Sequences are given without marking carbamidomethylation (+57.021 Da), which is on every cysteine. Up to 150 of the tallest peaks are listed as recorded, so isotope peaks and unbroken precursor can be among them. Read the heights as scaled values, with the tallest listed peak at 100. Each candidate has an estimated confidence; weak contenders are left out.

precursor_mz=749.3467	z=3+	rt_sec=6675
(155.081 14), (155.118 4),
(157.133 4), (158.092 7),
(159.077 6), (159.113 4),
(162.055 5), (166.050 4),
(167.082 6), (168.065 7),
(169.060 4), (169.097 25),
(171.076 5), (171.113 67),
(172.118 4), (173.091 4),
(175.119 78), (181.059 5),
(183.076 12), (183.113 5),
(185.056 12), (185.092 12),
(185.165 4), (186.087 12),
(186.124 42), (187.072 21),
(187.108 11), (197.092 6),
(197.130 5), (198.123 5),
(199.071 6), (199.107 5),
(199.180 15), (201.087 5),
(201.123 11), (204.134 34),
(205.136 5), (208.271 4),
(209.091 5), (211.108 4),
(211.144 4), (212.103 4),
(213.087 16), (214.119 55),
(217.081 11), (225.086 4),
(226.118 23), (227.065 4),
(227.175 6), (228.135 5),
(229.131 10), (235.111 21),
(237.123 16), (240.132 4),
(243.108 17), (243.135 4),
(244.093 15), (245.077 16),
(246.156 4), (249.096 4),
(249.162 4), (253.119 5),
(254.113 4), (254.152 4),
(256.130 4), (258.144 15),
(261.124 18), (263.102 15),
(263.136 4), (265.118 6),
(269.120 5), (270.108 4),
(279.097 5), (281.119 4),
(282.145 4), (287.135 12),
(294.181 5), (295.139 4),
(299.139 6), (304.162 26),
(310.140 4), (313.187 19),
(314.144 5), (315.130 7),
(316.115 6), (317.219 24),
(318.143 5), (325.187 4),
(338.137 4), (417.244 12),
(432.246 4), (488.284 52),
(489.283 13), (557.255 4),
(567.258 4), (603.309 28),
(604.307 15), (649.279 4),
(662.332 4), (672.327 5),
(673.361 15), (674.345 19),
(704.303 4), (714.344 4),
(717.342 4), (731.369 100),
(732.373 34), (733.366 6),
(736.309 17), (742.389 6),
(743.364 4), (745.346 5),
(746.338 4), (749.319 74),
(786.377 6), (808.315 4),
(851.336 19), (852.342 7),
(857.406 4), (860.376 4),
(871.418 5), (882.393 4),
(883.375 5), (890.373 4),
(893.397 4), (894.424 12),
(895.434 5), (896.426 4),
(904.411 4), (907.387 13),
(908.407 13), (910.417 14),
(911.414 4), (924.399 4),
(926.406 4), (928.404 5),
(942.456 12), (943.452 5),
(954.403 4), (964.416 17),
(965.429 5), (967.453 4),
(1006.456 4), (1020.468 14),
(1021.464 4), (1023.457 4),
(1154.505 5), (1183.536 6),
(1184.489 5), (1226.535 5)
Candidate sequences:
#1 YYAESHGVIYVIDSTDEER (99%)
Chemical formula: C99H144N24O36; Calculated mass: 2245.0175 Da; Intensity explained: 14%; Bonds covered: 10 of 18; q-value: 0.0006
Matched peaks: 175.119: y1, 304.162: y2, 851.336: y7, 736.309: y6, 964.416: y8, 1020.468: b9, 907.387: b8, 287.135: y2-NH3, 158.092: y1-NH3, 852.342: y7 13C, 299.139: a2, 1183.536: b10, 1226.535: y10, 1021.464: b9 13C, 649.279: y5, 808.315: b7

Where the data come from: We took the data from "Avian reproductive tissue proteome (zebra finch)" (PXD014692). Sample species: Taeniopygia guttata. Digestion: trypsin. MS instrument: Q Exactive | fragmentation: HCD.